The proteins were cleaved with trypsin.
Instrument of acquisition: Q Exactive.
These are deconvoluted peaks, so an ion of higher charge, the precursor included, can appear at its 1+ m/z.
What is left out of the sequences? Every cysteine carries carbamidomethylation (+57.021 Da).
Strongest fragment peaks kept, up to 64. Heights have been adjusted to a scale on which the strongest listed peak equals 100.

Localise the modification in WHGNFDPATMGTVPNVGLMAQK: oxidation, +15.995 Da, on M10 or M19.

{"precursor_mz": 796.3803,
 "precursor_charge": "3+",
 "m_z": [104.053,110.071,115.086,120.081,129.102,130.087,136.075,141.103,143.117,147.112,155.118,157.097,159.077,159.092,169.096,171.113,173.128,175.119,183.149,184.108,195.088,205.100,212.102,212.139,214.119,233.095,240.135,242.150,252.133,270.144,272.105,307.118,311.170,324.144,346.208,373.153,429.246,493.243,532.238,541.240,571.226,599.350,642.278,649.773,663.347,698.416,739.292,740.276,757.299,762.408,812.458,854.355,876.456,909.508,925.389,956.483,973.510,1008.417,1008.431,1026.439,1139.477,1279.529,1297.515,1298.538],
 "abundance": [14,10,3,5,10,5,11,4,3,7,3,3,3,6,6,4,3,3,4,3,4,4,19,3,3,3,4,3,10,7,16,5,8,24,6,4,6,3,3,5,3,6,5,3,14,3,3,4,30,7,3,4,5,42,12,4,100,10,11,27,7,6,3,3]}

The site that agrees with y6 at 663.347, y8 at 876.456 and y9 at 973.510 is M19 and not M10. The modification is placed on M19, which gives WHGNFDPATMGTVPNVGLM[+15.9949]AQK.

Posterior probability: 99%
Peak annotations: 104.053 is imm(M), 110.071 is imm(H), 120.081 is imm(F), 129.102 is y1-H2O, 130.087 is y1-NH3, 141.103 is internal PA-CO, 143.117 is internal GL-CO, 147.112 is y1, 157.097 is internal VG, 159.077 is internal GT, 159.092 is imm(W), 169.096 is internal PA, 171.113 is internal GL, 184.108 is internal PN-CO, 195.088 is internal HG, 205.100 is internal TM-CO, 212.102 is internal PN, 214.119 is internal NV, 233.095 is internal TM, 252.133 is internal PAT-H2O, 270.144 is internal PAT, 311.170 is internal VPN, 324.144 is b2, 346.208 is y3, 429.246 is y4-CH4SO, 493.243 is y4, 599.350 is y6-CH4SO, 642.278 is b5, 663.347 is y6, 698.416 is y7-CH4SO, 739.292 is b6-H2O, 740.276 is b6-NH3, 757.299 is b6, 812.458 is y8-CH4SO, 854.355 is b7, 876.456 is y8, 909.508 is y9-CH4SO, 925.389 is b8, 956.483 is y9-NH3, 973.510 is y9, 1008.431 is b9-H2O, 1026.439 is b9, 1139.477 is b10-H2O